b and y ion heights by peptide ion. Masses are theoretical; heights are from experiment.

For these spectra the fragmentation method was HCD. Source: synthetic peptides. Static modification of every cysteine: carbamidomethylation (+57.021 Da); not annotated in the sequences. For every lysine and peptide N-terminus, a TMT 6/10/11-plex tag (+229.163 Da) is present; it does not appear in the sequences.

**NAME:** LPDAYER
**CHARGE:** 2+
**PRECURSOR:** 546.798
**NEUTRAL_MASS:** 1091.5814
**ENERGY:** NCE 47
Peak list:
175.119 (100.0) (y1)
304.162 (8.0) (y2)
343.254 (66.0) (b1)
440.307 (1.0) (b2)
467.225 (6.0) (y3)
538.262 (84.0) (y4)
555.334 (79.0) (b3)
626.371 (25.0) (b4)
653.289 (7.0) (y5)
750.342 (22.0) (y6)
789.434 (3.0) (b5)

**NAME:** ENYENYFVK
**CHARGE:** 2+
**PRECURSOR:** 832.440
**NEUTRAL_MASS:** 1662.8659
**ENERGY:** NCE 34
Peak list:
359.213 (55.0) (b1)
376.276 (100.0) (y1)
473.256 (36.0) (b2)
475.344 (48.0) (y2)
622.413 (48.0) (y3)
636.319 (36.0) (b3)
765.362 (52.0) (b4)
785.476 (29.0) (y4)
879.405 (55.0) (b5)
899.519 (41.0) (y5)
1028.561 (22.0) (y6)
1042.468 (50.0) (b6)
1189.536 (42.0) (b7)
1191.625 (15.0) (y7)
1288.605 (36.0) (b8)
1305.668 (24.0) (y8)

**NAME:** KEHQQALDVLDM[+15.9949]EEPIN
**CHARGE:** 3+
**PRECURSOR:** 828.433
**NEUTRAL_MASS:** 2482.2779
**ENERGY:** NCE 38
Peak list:
133.061 (8.0) (y1)
246.145 (10.0) (y2)
343.198 (29.0) (y3)
358.739 (3.0) (b2^2)
427.268 (7.0) (b3^2)
491.298 (14.0) (b4^2)
555.327 (25.0) (b5^2)
587.428 (5.0) (b1)
590.846 (27.0) (b6^2)
647.388 (14.0) (b7^2)
704.901 (100.0) (b8^2)
716.471 (6.0) (b2)
754.435 (24.0) (b9^2)
810.977 (5.0) (b10^2)
853.530 (5.0) (b3)
868.491 (17.0) (b11^2)
981.588 (2.0) (b4)
1109.647 (2.0) (b5)
1180.684 (1.0) (b6)
1408.795 (2.0) (b8)

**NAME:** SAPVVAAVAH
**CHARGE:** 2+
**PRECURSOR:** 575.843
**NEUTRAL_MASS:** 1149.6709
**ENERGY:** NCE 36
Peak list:
156.077 (100.0) (y1)
227.114 (51.0) (y2)
317.202 (6.0) (b1)
326.182 (7.0) (y3)
388.239 (21.0) (b2)
397.219 (3.0) (y4)
468.257 (2.0) (y5)
485.292 (2.0) (b3)
567.325 (1.0) (y6)
584.361 (33.0) (b4)
683.429 (30.0) (b5)
754.466 (29.0) (b6)
825.503 (43.0) (b7)
924.572 (15.0) (b8)
995.609 (9.0) (b9)

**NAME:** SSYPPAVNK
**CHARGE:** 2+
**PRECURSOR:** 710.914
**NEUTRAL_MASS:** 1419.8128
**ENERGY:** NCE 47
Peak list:
317.202 (53.0) (b1)
376.276 (19.0) (y1)
379.242 (4.0) (y5^2)
404.234 (100.0) (b2)
427.768 (3.0) (y6^2)
490.319 (37.0) (y2)
509.300 (5.0) (y7^2)
567.298 (44.0) (b3)
589.387 (19.0) (y3)
660.424 (11.0) (y4)
664.350 (6.0) (b4)
757.477 (27.0) (y5)
832.440 (4.0) (b6)
854.530 (22.0) (y6)
931.509 (2.0) (b7)